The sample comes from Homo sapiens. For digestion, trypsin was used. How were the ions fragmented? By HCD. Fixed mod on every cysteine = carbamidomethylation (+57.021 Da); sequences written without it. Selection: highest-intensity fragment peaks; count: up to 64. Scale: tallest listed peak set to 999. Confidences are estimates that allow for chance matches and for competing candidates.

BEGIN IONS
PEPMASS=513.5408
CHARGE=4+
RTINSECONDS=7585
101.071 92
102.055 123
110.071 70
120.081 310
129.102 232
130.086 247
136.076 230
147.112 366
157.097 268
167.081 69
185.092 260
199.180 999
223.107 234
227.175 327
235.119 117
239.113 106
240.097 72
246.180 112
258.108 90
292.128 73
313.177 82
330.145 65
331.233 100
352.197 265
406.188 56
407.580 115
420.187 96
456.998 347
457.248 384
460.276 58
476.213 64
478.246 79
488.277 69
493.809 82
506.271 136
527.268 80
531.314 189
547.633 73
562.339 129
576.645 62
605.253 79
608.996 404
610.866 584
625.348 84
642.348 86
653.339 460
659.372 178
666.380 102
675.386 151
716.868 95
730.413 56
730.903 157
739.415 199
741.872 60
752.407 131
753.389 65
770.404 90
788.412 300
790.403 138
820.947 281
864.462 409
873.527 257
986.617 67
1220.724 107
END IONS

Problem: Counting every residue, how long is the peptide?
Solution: Number of residues: 17.

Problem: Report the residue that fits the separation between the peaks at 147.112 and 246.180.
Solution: The residue matching the gap of 99.068 is valine (V), residue mass 99.068.

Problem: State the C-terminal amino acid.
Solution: It is lysine (K).

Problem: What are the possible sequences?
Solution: ILPSYQEPHLPRQVFVK
Match probability: 99%

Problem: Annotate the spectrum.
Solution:
  101.071 Q immonium
  102.055 E immonium
  110.071 H immonium
  120.081 F immonium
  129.102 y1-H2O
  130.086 y1-NH3
  136.076 Y immonium
  147.112 y1
  157.097 internal PS-CO
  167.081 internal PS-H2O
  185.092 internal PS
  199.180 a2
  227.175 b2
  235.119 internal PH
  240.097 internal QE-H2O
  246.180 y2
  258.108 internal QE
  292.128 internal YQ
  407.580 y10+++
  456.998 y15++++
  457.248 y15++++ iso1
  476.213 internal PSYQ
  493.809 y8++
  547.633 y13+++
  562.339 y9++
  576.645 y14+++
  605.253 internal PSYQE
  608.996 y15+++
  610.866 y10++
  666.380 y11-H2O++
  675.386 y11++
  730.413 y12-H2O++
  730.903 y12-NH3++
  739.415 y12++
  820.947 y13++
  864.462 y14++
  873.527 y7
  986.617 y8
  1220.724 y10
Likely interfering peptide: THLPGFVEQAEALK (3+), giving b2 239.113, y3 331.233, b3 352.197, y4 460.276, b5 506.271, y5 531.314, b6 653.339, y6 659.372, b7 752.407, y7 788.412